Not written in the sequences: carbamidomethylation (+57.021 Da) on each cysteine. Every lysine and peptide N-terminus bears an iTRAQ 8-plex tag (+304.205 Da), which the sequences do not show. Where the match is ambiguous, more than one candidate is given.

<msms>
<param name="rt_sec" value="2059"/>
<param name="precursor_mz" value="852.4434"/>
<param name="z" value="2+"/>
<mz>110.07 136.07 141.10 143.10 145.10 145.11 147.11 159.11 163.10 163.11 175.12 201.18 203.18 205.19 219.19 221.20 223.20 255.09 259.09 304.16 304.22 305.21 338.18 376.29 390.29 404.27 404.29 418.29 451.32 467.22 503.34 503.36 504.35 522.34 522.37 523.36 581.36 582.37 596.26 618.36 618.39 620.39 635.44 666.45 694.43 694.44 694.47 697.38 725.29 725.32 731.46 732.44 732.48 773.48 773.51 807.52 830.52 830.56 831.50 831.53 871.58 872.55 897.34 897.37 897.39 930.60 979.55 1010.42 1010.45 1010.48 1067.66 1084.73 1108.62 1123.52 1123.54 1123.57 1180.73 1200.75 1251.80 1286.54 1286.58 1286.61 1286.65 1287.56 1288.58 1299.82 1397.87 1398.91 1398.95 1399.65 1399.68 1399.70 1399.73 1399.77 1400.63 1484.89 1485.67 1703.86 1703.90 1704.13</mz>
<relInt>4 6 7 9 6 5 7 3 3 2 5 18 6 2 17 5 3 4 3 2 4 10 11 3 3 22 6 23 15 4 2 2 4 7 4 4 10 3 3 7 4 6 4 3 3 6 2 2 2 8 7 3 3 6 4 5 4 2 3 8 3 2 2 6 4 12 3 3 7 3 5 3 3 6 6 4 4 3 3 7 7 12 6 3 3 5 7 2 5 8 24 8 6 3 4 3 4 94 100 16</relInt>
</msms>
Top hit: LYLIGDEEEYR
Confidence: good
Alternative assignments: none
Modifications: only the fixed ones
Molecular formula: C70[13C]7H118N17[15N]O25
Cleavages seen: 9 of 10
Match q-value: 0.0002
Observed mass: 1702.872 Da
Order not shown by the fragments: G5-D6
Labelled peaks: {"1703.86": "precursor", "418.29": "b1", "338.18": "y2", "305.21": "tag ion", "581.36": "b2", "725.32": "y5", "1010.45": "y8", "1286.58": "y10", "897.37": "y7", "694.44": "b3", "136.07": "immonium Y", "1123.52": "y9", "175.12": "y1", "807.52": "b4", "467.22": "y3", "1108.62": "b7", "596.26": "y4", "979.55": "b6", "390.29": "a1", "666.45": "a3"}

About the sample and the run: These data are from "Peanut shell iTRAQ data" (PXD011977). The biological source of the sample is Arachis hypogaea. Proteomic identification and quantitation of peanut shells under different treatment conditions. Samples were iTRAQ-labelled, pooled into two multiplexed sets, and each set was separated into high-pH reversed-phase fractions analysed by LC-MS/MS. The enzyme used for digestion was trypsin. Mass spectrometer: TripleTOF 5600.